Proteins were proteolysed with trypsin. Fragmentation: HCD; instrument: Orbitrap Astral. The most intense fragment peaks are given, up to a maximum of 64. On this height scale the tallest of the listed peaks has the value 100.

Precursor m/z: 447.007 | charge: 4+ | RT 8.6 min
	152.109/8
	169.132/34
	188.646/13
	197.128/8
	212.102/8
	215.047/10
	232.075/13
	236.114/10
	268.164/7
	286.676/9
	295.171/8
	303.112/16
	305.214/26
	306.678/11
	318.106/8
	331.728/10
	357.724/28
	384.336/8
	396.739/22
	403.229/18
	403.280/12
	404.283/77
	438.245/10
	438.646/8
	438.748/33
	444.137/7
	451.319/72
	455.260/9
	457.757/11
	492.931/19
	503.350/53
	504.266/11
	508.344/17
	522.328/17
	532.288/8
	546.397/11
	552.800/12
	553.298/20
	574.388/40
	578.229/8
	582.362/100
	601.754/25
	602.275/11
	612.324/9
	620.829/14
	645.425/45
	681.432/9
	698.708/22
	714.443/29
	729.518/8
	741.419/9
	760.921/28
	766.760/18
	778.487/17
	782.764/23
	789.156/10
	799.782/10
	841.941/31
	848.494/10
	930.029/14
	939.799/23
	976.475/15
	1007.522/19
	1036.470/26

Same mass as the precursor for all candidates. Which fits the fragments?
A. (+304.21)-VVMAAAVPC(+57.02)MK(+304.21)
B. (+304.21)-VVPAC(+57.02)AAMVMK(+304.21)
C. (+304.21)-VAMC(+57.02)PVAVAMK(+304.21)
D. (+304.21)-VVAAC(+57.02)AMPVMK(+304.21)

D
Matched b and y fragment ions: 4 for A, 5 for B, 3 for C and 10 for D.

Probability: 0.99
Labelled peaks: internal AAC(+57.02) 303.112; whole tag 305.214; b1 404.283; y1 451.319; y5++ 455.260; b2 503.350; a3 546.397; b3 574.388; y2 582.362; b4 645.425; y3 681.432; y4 778.487; b7 1007.522